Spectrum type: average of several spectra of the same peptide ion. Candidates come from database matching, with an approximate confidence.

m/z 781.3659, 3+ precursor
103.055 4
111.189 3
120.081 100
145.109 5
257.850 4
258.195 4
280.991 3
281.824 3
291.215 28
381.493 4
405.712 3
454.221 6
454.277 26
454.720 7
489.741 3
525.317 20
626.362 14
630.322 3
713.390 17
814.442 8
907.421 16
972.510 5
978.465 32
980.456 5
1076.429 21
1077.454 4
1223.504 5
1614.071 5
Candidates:
1. [iTRAQ4plex]-LSTYS[Phospho]DGGAFFSATSTAYK[iTRAQ4plex], probability 45%
2. [iTRAQ4plex]-LS[Phospho]TYSDGGAFFSATSTAYK[iTRAQ4plex], probability 35%
3. [iTRAQ4plex]-LST[Phospho]YSDGGAFFSATSTAYK[iTRAQ4plex], probability 15%
Same sequence; the site is what is uncertain.
Peak labels under the best match: imm(F) 120.081, b9-98 978.465, y1 291.215, y2 454.277, b9 1076.429, y3 525.317, y5 713.390, b8-98 907.421, y4 626.362, y6 814.442, y8 972.510, b10 1223.504, intact tag 145.109, b1 258.195

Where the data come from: The sample comes from Mus musculus. Fragmented by HCD.